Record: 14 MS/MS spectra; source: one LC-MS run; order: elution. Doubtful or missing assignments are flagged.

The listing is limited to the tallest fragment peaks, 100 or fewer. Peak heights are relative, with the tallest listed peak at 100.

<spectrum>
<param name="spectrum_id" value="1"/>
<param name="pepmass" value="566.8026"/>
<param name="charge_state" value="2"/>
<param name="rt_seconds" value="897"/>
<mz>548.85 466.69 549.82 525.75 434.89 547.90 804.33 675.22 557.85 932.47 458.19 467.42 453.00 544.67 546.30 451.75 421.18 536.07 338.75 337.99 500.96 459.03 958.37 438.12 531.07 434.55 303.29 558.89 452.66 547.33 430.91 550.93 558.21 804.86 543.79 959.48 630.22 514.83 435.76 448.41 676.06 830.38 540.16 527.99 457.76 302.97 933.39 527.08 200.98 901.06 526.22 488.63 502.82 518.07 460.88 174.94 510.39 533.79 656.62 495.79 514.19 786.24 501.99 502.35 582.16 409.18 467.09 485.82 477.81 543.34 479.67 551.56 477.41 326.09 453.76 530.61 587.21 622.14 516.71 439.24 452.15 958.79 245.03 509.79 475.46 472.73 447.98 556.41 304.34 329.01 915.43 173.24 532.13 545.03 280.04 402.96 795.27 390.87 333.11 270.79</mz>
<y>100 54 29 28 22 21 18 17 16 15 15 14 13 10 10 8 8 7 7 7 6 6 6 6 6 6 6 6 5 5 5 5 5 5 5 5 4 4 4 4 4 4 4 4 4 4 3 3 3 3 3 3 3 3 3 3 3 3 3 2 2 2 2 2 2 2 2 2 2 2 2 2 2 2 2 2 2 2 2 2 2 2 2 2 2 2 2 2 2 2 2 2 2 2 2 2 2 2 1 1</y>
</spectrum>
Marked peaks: 174.94: y1 | 303.29: y2 | 546.30: y4 | 675.22: y5 | 804.33: y6 | 932.47: y7 | 466.69: y7++ | 200.98: b2 | 458.19: b4 | 830.38: b7 | 958.37: b8 | 786.24: y6-H2O | 557.85: parent-H2O++ | 676.06: y5 13C | 933.39: y7 13C
Proposed peptides:
#1 TVKEENEKR - 0.99
Modified residues: none; Mass error: +2.0 ppm

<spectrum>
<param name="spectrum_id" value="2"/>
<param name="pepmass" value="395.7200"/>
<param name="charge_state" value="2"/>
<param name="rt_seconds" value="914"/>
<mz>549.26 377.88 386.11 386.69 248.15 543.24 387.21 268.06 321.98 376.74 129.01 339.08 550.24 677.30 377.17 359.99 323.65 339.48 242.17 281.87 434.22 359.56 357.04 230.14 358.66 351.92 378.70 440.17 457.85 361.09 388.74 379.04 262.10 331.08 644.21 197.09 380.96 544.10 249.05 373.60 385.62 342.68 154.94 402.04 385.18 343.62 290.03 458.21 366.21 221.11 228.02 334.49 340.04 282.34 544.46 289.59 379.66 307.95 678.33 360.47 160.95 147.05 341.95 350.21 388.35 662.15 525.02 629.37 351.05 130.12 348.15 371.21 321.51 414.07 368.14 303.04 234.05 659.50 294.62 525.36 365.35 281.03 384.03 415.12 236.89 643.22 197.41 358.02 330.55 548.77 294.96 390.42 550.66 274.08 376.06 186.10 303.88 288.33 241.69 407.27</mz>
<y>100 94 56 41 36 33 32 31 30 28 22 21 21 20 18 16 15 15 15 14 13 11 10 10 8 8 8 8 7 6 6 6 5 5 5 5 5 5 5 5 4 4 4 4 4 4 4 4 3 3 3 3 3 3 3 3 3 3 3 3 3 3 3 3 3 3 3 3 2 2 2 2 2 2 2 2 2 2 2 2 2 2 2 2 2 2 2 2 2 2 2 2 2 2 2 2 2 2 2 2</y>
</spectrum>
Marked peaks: 147.05: y1 | 248.15: y2 | 377.17: y3 | 434.22: y4 | 549.26: y5 | 677.30: y6 | 339.48: y6++ | 242.17: b2 | 357.04: b3 | 543.24: b5 | 644.21: b6 | 129.01: y1-H2O | 230.14: y2-H2O | 386.69: parent-H2O++ | 358.02: b3 13C | 544.10: b5 13C | 550.24: y5 13C | 678.33: y6 13C
Proposed peptides:
#1 IKDGETK - 0.99
Modified residues: none; Mass error: +2.8 ppm

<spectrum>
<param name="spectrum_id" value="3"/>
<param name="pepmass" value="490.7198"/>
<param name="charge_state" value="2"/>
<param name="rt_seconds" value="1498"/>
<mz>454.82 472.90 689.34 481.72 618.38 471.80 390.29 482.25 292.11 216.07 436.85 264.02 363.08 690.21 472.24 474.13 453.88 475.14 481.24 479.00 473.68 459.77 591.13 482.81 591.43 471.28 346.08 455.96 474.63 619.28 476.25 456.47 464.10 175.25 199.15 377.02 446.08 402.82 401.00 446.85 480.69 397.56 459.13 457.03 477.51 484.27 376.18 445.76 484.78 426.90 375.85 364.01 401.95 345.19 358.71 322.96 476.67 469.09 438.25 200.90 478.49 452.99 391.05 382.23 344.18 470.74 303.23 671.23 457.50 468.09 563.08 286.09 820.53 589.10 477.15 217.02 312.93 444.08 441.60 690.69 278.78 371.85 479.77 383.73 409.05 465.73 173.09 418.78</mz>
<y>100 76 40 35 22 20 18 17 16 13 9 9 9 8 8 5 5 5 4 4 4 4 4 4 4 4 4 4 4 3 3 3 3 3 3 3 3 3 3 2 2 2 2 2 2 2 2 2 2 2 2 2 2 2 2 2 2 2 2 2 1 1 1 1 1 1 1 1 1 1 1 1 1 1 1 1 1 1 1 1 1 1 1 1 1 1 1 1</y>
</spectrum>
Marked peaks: 175.25: y1 | 390.29: y3 | 618.38: y5 | 689.34: y6 | 292.11: b2 | 363.08: b3 | 471.28: y4-H2O | 472.24: y4-NH3 | 264.02: a2 | 481.72: parent-H2O++ | 364.01: b3 13C | 619.28: y5 13C | 690.21: y6 13C
Proposed peptides:
#1 C[Carbamidomethyl]MAEVSQR - 0.99
Modified residues: carbamidomethylation on C1; Mass error: +3.6 ppm

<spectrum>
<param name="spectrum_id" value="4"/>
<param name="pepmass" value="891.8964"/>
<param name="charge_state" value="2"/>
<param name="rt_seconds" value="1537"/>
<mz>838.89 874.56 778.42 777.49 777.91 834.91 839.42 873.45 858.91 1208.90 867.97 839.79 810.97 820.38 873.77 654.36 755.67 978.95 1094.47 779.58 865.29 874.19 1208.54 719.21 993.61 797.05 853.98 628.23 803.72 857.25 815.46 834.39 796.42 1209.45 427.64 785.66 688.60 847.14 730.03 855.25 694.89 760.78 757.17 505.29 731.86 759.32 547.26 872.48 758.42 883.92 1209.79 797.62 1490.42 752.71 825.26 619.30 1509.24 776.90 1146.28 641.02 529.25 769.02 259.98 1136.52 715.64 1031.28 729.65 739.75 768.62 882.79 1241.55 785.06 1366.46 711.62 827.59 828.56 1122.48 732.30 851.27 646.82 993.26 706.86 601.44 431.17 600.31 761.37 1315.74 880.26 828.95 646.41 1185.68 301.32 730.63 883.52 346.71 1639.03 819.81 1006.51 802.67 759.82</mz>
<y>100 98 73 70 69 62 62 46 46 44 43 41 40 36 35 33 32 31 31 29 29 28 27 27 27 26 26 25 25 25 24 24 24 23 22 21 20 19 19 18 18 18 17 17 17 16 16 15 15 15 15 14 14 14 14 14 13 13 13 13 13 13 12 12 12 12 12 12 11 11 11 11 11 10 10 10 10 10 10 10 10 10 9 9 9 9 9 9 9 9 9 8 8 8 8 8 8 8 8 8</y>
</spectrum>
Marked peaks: 505.29: y4 | 619.30: y5 | 1006.51: y8 | 1208.90: y10 | 654.36: y11++ | 719.21: y12++ | 1639.03: y14 | 819.81: y14++ | 777.49: b8 | 601.44: y5-H2O | 715.64: y6-NH3 | 873.45: b9-H2O
Proposed peptides:
#1 GSSDEVSDNC[Carbamidomethyl]INTEKK - 0.99
Modified residues: carbamidomethylation on C10; Mass error: +2.5 ppm

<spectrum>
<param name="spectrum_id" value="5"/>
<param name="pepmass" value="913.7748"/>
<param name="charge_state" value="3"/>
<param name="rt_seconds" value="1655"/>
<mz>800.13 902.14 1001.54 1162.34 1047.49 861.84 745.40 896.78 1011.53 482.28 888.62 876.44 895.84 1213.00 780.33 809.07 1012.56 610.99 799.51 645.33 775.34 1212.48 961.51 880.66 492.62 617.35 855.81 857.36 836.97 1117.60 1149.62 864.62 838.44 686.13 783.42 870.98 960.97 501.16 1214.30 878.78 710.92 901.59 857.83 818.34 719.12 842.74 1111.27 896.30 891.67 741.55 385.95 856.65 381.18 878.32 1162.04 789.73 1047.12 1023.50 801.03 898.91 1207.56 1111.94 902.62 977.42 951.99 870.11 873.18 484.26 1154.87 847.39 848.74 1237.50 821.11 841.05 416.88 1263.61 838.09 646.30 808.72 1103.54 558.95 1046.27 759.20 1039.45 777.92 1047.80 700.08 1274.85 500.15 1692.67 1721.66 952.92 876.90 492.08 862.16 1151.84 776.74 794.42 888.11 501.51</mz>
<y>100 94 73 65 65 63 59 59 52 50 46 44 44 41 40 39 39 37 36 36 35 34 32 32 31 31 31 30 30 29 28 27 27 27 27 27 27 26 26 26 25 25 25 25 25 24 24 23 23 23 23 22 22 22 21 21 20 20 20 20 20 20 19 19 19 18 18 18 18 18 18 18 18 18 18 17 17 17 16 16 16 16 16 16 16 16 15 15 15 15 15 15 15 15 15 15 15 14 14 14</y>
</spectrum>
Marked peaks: 617.35: y5 | 745.40: y6 | 1001.54: y8 | 501.51: y8++ | 896.78: y16++ | 960.97: y17++ | 1011.53: y18++ | 1047.49: y19++ | 1111.94: y20++ | 741.55: y20+++ | 1162.34: y21++ | 775.34: y21+++ | 1213.00: y22++ | 809.07: y22+++ | 1263.61: y23++ | 842.74: y23+++ | 876.44: y24+++ | 870.11: b17++ | 780.33: b22+++ | 818.34: b23+++ | 855.81: b24+++ | 500.15: b5-H2O | 1117.60: b11-H2O
Proposed peptides:
#1 [Acetyl]-ATTTTEATKTSSTNGEDQKQSQNLR - 0.99
Modified residues: acetylation on the N-terminus; Mass error: +2.6 ppm; From protein: Caffeoyl-CoA O-methyltransferase 1 (CCOAOMT1, O49499)

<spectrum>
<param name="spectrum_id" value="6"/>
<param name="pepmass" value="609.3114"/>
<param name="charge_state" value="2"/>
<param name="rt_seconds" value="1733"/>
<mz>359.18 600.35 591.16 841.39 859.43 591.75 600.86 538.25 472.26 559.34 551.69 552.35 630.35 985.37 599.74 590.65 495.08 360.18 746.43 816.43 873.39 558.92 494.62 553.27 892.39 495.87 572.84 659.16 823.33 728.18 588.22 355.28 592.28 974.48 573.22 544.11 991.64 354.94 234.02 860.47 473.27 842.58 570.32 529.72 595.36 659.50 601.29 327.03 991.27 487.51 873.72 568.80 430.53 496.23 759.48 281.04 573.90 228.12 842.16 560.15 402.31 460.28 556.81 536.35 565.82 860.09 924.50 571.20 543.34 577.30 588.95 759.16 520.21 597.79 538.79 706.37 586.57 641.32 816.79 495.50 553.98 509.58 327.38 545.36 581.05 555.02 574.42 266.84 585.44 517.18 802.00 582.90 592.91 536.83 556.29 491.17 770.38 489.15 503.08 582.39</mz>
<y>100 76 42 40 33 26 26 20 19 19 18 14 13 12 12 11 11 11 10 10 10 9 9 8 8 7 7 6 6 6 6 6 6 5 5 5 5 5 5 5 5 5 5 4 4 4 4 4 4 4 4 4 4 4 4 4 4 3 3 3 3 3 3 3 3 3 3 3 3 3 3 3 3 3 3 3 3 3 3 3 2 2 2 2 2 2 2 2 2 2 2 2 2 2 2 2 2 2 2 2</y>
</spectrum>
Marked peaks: 359.18: y3 | 472.26: y4 | 559.34: y5 | 630.35: y6 | 759.48: y7 | 816.43: y8 | 873.39: y9 | 974.48: y10 | 538.25: y11++ | 588.22: b7 | 746.43: b9 | 859.43: b10 | 570.32: b7-H2O | 641.32: b8-H2O | 841.39: b10-H2O | 600.35: parent-H2O++ | 360.18: y3 13C | 473.27: y4 13C | 560.15: y5 13C
Proposed peptides:
#1 AATTGGEASIPSR - 0.99
Modified residues: none; Mass error: +2.8 ppm

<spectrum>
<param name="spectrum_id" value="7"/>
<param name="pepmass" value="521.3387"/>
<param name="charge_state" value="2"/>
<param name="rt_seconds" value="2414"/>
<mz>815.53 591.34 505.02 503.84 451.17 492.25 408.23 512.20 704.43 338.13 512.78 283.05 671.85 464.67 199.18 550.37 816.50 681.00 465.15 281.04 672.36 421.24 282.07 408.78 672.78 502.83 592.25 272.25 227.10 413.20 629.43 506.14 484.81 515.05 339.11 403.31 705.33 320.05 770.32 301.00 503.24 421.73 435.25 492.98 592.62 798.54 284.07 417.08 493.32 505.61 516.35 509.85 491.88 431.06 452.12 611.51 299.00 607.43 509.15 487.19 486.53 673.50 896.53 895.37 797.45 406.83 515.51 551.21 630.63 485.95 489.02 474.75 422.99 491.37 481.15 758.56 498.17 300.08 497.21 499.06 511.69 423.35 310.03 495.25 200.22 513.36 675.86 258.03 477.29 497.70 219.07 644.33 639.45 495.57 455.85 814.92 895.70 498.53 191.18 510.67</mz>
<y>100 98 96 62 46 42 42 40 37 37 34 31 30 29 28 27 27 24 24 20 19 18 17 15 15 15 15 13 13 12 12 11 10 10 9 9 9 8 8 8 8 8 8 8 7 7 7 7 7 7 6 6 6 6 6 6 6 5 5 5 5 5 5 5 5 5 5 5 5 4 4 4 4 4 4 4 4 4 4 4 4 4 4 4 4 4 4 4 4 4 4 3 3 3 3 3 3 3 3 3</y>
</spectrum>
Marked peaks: 403.31: y3 | 516.35: y4 | 629.43: y5 | 758.56: y6 | 815.53: y7 | 408.23: y7++ | 227.10: b2 | 413.20: b4 | 639.45: b6 | 895.70: b8 | 797.45: y7-H2O | 199.18: a2 | 512.20: parent-H2O++ | 816.50: y7 13C
Proposed peptides:
#1 LIGELLKQK - 0.99
Modified residues: none; Mass error: +3.3 ppm

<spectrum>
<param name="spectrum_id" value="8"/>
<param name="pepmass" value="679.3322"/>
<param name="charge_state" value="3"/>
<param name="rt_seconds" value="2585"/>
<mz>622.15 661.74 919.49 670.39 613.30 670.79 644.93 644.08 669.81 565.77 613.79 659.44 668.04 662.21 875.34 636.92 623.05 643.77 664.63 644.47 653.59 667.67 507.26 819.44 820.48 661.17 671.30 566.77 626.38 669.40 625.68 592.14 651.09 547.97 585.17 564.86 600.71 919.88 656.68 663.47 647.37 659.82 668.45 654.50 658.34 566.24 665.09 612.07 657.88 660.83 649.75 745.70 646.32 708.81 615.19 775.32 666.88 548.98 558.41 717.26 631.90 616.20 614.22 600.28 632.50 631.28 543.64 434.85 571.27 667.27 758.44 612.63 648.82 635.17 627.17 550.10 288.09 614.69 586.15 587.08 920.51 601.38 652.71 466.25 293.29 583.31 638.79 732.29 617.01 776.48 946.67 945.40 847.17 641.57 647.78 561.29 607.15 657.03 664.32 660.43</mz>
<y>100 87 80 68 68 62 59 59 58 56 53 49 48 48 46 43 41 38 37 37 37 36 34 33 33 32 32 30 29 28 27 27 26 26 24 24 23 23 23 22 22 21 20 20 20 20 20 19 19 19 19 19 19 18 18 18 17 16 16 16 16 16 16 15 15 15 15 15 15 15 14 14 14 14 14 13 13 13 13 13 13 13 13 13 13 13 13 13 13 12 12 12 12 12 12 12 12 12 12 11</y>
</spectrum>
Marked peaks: 288.09: y2 | 732.29: y6 | 819.44: y7 | 631.28: y12++ | 662.21: b7 | 875.34: b18++
Proposed peptides:
#1 TSNNASSLGGQSISM[Oxidation]PEALR - 0.85
#2 other - 0.15
Modified residues: oxidation on M15; Mass error: +5.3 ppm

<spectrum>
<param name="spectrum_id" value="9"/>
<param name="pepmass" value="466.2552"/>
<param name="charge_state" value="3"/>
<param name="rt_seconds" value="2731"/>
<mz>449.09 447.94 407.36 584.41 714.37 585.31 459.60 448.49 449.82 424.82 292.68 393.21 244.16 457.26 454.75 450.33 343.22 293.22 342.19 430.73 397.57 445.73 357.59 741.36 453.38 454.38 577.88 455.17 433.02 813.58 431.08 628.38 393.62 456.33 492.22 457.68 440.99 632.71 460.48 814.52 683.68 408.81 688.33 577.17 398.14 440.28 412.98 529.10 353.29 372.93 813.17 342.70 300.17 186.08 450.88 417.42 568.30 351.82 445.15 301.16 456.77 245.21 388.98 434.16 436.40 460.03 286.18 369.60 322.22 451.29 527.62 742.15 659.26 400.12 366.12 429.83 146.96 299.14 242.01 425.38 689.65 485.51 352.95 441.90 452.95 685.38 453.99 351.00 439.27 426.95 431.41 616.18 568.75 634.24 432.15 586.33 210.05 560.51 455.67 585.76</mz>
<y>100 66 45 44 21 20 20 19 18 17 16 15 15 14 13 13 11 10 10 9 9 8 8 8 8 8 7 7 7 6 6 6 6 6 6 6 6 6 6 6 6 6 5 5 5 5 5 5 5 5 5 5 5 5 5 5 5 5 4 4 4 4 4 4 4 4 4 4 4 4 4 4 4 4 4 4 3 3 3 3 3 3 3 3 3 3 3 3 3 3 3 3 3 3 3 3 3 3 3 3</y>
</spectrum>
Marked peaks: 393.21: y3 | 492.22: y4 | 407.36: y7++ | 342.19: b3 | 584.41: b6 | 292.68: b6++ | 685.38: b7 | 343.22: b7++ | 424.82: b8++ | 585.31: b6 13C
Proposed peptides:
#1 EVLGQGTYGVVFK - 0.90
Modified residues: none; Mass error: +2.8 ppm

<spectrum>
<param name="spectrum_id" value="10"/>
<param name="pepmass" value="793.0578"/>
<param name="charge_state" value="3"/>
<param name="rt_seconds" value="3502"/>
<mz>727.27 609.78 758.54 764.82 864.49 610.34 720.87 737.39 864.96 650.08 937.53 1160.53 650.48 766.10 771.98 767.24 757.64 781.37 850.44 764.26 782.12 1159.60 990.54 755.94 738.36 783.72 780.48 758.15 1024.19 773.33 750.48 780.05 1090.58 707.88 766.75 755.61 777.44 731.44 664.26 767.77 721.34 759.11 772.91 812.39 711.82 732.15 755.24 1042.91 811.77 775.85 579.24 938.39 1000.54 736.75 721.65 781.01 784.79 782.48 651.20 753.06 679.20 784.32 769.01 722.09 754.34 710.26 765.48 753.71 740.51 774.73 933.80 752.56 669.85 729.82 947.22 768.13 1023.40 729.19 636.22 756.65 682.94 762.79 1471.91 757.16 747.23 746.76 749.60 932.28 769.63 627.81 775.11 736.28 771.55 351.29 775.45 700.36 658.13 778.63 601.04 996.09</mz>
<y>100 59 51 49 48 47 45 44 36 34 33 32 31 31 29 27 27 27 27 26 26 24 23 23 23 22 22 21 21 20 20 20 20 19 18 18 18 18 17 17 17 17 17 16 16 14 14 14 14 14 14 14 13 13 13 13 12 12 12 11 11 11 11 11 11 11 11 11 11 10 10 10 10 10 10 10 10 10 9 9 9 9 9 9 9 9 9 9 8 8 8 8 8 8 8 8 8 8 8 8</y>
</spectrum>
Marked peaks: 650.48: y5 | 737.39: y6 | 850.44: y7 | 937.53: y8 | 609.78: y11++ | 1160.53: y20++ | 1159.60: b10 | 664.26: b12++ | 764.82: b14++ | 864.49: b16++ | 720.87: b13++ or y19+++ | 738.36: y6 13C | 938.39: y8 13C
Proposed peptides:
#1 GC[Carbamidomethyl]NVNEDKEIPALSLSPC[Carbamidomethyl]VFK - 0.90
Modified residues: carbamidomethylation on C2 and carbamidomethylation on C18; Mass error: +2.6 ppm

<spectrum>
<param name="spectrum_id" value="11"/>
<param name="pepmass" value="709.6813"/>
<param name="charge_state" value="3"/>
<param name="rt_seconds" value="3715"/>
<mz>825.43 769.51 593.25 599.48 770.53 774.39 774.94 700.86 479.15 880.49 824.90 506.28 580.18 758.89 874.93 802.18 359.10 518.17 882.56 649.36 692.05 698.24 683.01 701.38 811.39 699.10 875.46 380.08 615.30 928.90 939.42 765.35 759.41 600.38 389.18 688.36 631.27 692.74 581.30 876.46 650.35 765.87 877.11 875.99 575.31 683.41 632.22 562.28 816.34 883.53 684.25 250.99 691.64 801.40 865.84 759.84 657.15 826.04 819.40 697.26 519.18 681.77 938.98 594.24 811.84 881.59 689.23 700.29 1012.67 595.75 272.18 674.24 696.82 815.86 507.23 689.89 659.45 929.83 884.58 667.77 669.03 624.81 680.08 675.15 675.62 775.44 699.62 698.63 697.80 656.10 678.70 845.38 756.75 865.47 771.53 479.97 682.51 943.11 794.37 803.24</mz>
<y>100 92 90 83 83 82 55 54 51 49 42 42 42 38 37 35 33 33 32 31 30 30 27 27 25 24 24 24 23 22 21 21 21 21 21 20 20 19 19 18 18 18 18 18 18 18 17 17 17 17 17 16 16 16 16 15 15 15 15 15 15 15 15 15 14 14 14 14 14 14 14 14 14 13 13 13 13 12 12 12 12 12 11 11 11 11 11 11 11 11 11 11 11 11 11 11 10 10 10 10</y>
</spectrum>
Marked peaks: 272.18: y2 | 359.10: y3 | 506.28: y4 | 593.25: y5 | 880.49: y8 | 682.51: y13++ | 774.39: y15++ | 824.90: y16++ | 874.93: y17++ | 938.98: y18++ | 250.99: b2 | 380.08: b3 | 479.15: b4 | 580.18: b5 | 667.77: b13++ | 811.39: b16++ | 688.36: y6-H2O | 758.89: b15-H2O++ | 479.97: b4 13C | 507.23: y4 13C | 581.30: b5 13C | 594.24: y5 13C | 881.59: y8 13C
Proposed peptides:
#1 SYEVTPSPADSISSLSFSPR - 0.99
Modified residues: none; Mass error: +2.5 ppm; From protein: Protein RAE1 (RAE1, Q38942)

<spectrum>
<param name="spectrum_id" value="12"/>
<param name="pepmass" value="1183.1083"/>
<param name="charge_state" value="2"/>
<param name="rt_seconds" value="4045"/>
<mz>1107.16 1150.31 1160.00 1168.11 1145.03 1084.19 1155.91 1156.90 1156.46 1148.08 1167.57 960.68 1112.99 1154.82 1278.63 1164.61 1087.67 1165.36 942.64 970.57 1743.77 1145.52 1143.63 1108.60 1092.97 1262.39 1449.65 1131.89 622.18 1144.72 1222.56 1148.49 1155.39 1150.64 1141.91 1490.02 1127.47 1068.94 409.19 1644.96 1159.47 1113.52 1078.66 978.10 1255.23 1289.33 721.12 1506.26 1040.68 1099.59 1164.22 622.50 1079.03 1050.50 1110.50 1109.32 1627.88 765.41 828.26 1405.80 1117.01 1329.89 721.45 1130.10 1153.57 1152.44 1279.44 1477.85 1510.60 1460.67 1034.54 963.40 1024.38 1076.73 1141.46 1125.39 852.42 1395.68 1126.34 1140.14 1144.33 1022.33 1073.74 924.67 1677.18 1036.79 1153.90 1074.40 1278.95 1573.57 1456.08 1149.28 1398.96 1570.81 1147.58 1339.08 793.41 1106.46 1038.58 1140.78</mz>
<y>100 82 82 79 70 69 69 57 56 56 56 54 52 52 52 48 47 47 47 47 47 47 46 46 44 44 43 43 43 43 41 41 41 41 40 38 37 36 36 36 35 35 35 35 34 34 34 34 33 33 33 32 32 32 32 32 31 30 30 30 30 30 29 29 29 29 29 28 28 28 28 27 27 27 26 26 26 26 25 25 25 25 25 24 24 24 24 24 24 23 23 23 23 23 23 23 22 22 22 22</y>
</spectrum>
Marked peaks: 622.18: y6 | 721.45: y7 | 960.68: y10 | 1278.63: y13 | 1477.85: y15 | 963.40: y19++ | 1076.73: y21++ | 1087.67: b10 | 1405.80: b13 | 1644.96: b16 | 942.64: y10-H2O or b9-NH3
Proposed peptides:
#1 VNNLLNGYAQGFNPAAVGGYGLR - 0.90
Modified residues: none; Mass error: +1.9 ppm

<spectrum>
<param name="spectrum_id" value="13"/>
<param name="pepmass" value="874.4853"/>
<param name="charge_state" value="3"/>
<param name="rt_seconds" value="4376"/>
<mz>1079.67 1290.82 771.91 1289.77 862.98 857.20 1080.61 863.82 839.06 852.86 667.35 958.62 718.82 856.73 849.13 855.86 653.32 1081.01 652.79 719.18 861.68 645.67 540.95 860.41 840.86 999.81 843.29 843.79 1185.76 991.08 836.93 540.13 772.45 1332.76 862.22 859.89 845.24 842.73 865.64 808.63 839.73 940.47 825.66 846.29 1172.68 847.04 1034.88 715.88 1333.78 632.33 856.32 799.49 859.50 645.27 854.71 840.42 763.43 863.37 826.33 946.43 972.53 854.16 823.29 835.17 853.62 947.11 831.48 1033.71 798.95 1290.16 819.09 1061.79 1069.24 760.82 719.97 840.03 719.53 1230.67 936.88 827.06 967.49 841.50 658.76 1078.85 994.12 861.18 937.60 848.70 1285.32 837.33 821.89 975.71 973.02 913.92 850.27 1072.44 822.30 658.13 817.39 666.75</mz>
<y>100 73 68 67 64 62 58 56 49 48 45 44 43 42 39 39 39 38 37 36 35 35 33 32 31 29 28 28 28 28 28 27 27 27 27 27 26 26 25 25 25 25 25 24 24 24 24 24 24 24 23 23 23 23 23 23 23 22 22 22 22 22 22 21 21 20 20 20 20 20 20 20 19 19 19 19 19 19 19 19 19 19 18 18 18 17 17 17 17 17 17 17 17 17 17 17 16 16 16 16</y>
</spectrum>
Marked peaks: 1079.67: y9 | 1289.77: y11 | 645.67: y11++ | 718.82: y12++ | 825.66: y14++ | 946.43: y16++ | 972.53: b9 | 1185.76: b11 | 1332.76: b12 | 667.35: b12++ | 771.91: b14++ | 1080.61: y9 13C | 1333.78: b12 13C
Proposed peptides:
#1 SAIDKSKIENVFPLPLSNFFQVK - 0.90
Modified residues: none; Mass error: +2.9 ppm

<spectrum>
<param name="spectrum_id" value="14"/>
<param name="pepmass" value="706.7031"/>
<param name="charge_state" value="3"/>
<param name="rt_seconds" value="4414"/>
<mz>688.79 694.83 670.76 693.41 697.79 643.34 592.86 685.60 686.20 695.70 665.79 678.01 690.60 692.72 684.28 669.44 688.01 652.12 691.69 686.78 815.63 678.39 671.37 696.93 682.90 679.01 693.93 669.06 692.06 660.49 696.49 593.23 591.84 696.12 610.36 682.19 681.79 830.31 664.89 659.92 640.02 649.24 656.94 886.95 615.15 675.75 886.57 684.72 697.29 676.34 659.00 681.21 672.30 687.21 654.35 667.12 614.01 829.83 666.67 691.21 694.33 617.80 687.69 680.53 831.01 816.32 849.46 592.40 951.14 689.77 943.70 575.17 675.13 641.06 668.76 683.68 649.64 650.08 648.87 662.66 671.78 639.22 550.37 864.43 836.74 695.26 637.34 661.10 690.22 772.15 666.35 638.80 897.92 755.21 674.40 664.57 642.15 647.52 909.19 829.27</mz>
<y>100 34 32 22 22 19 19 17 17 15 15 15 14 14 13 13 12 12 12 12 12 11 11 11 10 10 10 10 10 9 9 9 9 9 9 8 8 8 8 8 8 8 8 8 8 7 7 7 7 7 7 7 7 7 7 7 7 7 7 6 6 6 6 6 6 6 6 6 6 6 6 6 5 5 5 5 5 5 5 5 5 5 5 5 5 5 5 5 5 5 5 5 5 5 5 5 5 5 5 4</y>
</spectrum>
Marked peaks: 815.63: y7
Proposed peptides:
#1 QSDPSSLTSLSSIVQQLEAK - 0.60
#2 other - 0.40

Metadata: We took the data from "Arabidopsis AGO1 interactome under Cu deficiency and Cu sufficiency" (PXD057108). This one is from Arabidopsis thaliana. The study searches for proteins interacting with ARGONAUTE 1 (AGO1) in Arabidopsis seedlings grown under copper deficiency or copper sufficiency. Twin-Strep-tagged AGO1 complexes from independent transgenic lines were affinity purified and identified by tandem MS, with a TST-GFP line as a control for nonspecific binding. Seedlings grown 12 days on Cu-sufficient or Cu-deficient plates; TST-AGO1 complexes purified on Strep-Tactin XT; short SDS-PAGE, in-gel trypsin digestion, C18 desalting; nanoLC C18 60 min gradient, Orbitrap Fusion positive DDA Top50 with CID ion-trap MS/MS. The sample: strain: Col-0; material: seedlings; time: 12 days growth; extract: Strep-Tactin affinity purification of TST-AGO1 complexes. Digestion enzyme: trypsin. The mass spectrometer used was Orbitrap Fusion, with CID as the fragmentation method. Fragments were measured at unit resolution, so match them within 0.5 m/z.